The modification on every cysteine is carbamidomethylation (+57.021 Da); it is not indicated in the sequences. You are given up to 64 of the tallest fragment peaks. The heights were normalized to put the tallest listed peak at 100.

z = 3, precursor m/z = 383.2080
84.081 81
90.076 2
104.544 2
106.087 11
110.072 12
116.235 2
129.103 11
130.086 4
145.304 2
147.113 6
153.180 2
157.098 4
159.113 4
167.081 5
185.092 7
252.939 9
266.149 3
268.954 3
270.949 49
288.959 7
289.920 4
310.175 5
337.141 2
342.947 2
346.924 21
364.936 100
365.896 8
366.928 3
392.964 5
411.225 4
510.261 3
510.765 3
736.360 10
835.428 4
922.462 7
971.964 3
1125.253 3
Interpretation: KPSVTSHTYK
Confidence: 0.90
Mods: none; Elemental formula: C51H82N14O16; Calculated monoisotopic mass: 1146.6033 Da; Explained intensity: 37%; Bonds covered: 7 of 9; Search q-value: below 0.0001; From protein: DUF3298/DUF4163 domain-containing protein (BATR1942_17535, A0ABM5M2H0); Location: 36-45
What each peak is: 84.081: immonium K-NH3, 110.072: immonium H, 129.103: y1-H2O, 130.086: y1-NH3, 147.113: y1, 157.098: b3 2+, 310.175: y2, 411.225: y3, 510.261: y9 2+, 510.765: y9 2+ iso1, 736.360: y6, 835.428: y7, 922.462: y8

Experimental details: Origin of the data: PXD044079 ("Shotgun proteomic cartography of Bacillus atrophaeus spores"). The sample comes from Bacillus atrophaeus ATCC 9372. The sample: strain: ATCC 9372; material: spores; extract: SDS-PAGE single band, trypsin digest. Digest: trypsin. Mass spectrometer used: Q Exactive HF.